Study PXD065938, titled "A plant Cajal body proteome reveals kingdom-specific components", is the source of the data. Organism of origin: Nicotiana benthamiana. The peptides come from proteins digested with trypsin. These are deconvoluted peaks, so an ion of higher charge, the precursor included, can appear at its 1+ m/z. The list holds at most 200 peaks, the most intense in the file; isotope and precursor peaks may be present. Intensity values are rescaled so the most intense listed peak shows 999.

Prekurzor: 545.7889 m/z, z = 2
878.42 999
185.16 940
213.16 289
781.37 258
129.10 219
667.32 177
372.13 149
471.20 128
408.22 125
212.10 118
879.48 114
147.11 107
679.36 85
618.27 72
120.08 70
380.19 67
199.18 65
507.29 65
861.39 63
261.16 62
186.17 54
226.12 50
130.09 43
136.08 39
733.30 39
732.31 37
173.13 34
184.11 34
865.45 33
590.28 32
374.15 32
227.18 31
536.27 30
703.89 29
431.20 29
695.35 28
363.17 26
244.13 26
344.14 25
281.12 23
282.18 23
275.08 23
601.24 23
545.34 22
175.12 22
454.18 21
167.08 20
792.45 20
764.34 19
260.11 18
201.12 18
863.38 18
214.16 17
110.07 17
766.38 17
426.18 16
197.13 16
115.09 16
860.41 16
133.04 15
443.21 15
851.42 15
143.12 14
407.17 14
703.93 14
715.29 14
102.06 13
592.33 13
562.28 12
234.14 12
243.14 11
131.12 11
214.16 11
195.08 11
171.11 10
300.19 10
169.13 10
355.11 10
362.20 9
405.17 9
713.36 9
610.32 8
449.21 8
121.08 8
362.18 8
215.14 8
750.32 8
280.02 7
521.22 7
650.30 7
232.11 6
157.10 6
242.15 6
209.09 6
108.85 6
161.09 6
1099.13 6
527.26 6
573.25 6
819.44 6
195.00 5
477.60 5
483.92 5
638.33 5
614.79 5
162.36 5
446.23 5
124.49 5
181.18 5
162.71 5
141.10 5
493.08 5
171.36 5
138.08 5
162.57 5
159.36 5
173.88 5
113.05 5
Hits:
1. IVPNC(+57.02)VFNK | confident, 99%
PTMs: carbamidomethylation on C5 | Formula: C49H79N13O13S | Share of listed intensity explained: 75% | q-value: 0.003 | Neutral mass: 1089.563 Da | Residues whose order the peaks leave open: I1-V2
Labelled peaks:
mz,ion
878.42,y7
185.16,a2
213.16,b2
781.37,y6
129.10,y1-18
667.32,y5
372.13,internal-PNC(+57.02)
471.20,internal-VPNC(+57.02)
408.22,y3
212.10,internal-PN
147.11,y1
618.27,internal-PNC(+57.02)VF
120.08,Imm-F
507.29,y4
861.39,y7-17
261.16,y2
186.17,a2 M+1
130.09,y1-17
732.31,internal-PNC(+57.02)VFN
184.11,internal-PN-28
374.15,internal-NC(+57.02)V
431.20,y7-17^2+
244.13,y2-17
275.08,internal-NC(+57.02)
764.34,y6-17
260.11,internal-C(+57.02)V
197.13,internal-VP
133.04,Imm-C(cam)
407.17,internal-C(+57.02)VF
243.14,y2-18
214.16,b2 M+1
169.13,internal-VP-28
121.08,Imm-F M+1
521.22,internal-NC(+57.02)VF
650.30,y5-17
232.11,internal-C(+57.02)V-28